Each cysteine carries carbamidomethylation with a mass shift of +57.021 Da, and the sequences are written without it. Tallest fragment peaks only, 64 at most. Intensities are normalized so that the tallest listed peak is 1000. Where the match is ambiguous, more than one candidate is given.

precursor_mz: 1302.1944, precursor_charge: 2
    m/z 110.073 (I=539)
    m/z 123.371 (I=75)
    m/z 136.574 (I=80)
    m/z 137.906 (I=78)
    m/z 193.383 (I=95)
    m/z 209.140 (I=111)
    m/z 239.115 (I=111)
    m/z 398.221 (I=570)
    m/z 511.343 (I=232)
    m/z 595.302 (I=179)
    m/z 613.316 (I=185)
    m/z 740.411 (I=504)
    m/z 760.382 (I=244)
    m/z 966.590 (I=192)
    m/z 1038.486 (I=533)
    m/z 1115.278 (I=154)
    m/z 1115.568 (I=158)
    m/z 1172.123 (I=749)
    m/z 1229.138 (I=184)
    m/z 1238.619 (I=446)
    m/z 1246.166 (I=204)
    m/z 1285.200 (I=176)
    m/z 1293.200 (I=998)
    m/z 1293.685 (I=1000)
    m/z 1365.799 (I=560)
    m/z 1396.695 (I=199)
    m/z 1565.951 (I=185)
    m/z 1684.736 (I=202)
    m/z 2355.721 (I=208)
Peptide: LFHTNFYDTVGTIQLINDHVKK
Posterior probability: 0.99
Other contenders: n/a
Elemental formula: C120H183N31O34
Theoretical neutral mass: 2602.3544 Da
Precursor error: +7.6 ppm
Share of listed intensity explained: 83%
Backbone bonds with an ion: 12 of 21
Protein's organism: Homo sapiens
Neutral mass: 2602.374 Da
Marked peaks: imm. H (110.073) | int. HT (239.115) | b3 (398.221) | y4 (511.343) | b5-H2O (595.302) | b5 (613.316) | y6 (740.411) | b6 (760.382) | y8 (966.590) | b8 (1038.486) | b19++ (1115.568) | y20++ (1172.123) | b21++ (1229.138) | b10 (1238.619) | parent-H2O++ (1293.200) | parent-NH3++ (1293.685) | y12 (1365.799) | b12 (1396.695)

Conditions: Species sampled: Homo sapiens. Digested with trypsin. Method used for fragmentation: HCD.